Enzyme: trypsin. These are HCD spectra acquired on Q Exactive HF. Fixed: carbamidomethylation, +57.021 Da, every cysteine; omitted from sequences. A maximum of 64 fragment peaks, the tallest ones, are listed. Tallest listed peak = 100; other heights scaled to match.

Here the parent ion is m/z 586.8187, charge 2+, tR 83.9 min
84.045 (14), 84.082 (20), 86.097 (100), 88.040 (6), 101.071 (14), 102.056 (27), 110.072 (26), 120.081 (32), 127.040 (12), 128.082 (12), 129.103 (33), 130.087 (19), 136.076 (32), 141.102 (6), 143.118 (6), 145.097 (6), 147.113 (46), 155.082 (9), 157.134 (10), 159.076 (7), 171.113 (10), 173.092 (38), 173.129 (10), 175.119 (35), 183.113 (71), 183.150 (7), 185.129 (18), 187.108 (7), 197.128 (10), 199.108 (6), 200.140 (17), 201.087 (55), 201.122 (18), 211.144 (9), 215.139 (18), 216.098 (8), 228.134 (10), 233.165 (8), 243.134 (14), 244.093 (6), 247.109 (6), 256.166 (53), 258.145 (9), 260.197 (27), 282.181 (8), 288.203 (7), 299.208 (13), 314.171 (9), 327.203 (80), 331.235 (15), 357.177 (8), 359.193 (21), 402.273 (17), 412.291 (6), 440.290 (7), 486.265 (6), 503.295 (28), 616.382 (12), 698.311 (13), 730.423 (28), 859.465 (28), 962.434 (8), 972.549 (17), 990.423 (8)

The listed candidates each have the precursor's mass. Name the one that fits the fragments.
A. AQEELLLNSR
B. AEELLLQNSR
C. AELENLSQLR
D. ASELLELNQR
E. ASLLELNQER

C, sequence AELENLSQLR. Compare the matched b and y ions: 1 for A, 4 for B, 9 for C, 2 for D and 2 for E.

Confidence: 0.99
Marked peaks:
175.119  y1
288.203  y2
503.295  y4
616.382  y5
730.423  y6
859.465  y7
972.549  y8
201.087  b2
314.171  b3
486.265  y4-NH3
173.092  a2
357.177  int(LEN)
84.045  imm E-H2O
86.097  imm L/I
101.071  imm Q
102.056  imm E